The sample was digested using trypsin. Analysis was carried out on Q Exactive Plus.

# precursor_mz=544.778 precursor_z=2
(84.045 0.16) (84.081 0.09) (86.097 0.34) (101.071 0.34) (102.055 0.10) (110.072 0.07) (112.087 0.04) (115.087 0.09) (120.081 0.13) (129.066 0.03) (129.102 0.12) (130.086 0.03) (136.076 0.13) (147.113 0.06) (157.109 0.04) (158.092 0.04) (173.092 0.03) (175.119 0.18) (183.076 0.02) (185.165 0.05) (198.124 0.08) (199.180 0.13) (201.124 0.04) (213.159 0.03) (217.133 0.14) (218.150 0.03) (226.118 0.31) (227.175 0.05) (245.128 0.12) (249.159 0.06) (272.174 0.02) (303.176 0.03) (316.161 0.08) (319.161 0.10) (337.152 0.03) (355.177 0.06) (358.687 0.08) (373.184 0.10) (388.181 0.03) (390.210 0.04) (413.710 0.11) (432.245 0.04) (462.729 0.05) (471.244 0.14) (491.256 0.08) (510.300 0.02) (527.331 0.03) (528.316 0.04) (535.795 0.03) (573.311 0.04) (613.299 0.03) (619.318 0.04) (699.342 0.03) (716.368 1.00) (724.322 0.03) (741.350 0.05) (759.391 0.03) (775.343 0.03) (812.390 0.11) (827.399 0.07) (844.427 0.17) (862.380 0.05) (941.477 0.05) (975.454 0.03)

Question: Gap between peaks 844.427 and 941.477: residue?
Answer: Taking the difference yields 97.050, in agreement with proline (P), residue mass 97.053.

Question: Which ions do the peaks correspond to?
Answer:
* 84.045 = imm. Q-NH3
* 101.071 = imm. Q
* 112.087 = imm. R-NH3
* 120.081 = imm. F
* 157.109 = y1-H2O
* 158.092 = y1-NH3
* 175.119 = y1
* 198.124 = int PQ-CO
* 217.133 = a2
* 226.118 = int PQ
* 245.128 = b2
* 303.176 = y2
* 355.177 = b3-H2O
* 358.687 = y6(2+)
* 373.184 = b3
* 390.210 = y3
* 413.710 = y7-H2O(2+)
* 462.729 = y8-NH3(2+)
* 471.244 = y8(2+)
* 491.256 = y4
* 619.318 = y5
* 699.342 = b6
* 716.368 = y6
* 827.399 = y7-NH3
* 844.427 = y7
* 941.477 = y8

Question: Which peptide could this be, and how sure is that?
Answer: FPQPQTSQR - 99%

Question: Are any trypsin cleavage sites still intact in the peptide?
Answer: Count: 0.

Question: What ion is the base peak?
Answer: The ion at m/z 716.368 is y6, corresponding to the last 6 residues (PQTSQR), charge 1+.

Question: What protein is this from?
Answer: ABC transporter D family member 1 (ABCD1, Q94FB9), residues 730 to 738 (other genes whose proteins hold it: 3).

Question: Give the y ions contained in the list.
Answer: y1, y2, y3, y4, y5, y6, y7 and y8.